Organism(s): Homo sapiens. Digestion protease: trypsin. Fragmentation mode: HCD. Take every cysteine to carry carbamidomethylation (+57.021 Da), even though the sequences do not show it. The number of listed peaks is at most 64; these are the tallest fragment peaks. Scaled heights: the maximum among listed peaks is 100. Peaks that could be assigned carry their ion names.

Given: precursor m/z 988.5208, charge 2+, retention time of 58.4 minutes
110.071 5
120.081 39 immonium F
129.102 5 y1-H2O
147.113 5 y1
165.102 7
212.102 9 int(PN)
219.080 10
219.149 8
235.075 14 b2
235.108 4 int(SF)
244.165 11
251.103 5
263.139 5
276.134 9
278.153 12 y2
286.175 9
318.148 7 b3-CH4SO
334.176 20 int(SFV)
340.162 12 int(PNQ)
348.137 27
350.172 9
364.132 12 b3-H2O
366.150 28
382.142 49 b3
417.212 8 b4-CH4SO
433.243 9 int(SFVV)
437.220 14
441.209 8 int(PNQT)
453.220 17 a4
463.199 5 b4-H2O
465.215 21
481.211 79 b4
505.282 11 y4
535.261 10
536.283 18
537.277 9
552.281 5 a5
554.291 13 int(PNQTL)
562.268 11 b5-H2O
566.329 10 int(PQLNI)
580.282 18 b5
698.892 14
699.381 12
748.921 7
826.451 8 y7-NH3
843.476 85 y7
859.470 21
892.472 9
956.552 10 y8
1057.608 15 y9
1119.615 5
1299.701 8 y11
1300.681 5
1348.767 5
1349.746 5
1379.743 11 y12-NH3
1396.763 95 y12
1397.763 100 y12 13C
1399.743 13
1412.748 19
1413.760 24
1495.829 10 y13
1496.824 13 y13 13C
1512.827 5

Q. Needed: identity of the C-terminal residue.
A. The residue is lysine (K).

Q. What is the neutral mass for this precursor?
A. (m/z − 1.00728) × 2 = 1975.027 Da.

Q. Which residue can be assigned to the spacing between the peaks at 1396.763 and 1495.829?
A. The separation is 99.066, consistent with valine (V) at residue mass 99.068.

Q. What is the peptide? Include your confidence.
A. M(+15.99)SFVVPNQTLPQLNIMK (confidence 99%)

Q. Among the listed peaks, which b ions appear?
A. b2, b3, b4 and b5.

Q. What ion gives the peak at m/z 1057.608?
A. The peak at m/z 1057.608 is the ion y9, which here means the last 9 residues (TLPQLNIMK), charge 1+.

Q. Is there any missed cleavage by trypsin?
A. No.

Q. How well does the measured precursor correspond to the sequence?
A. Calculation gives m/z 988.5208, hence an error of 0.0 ppm.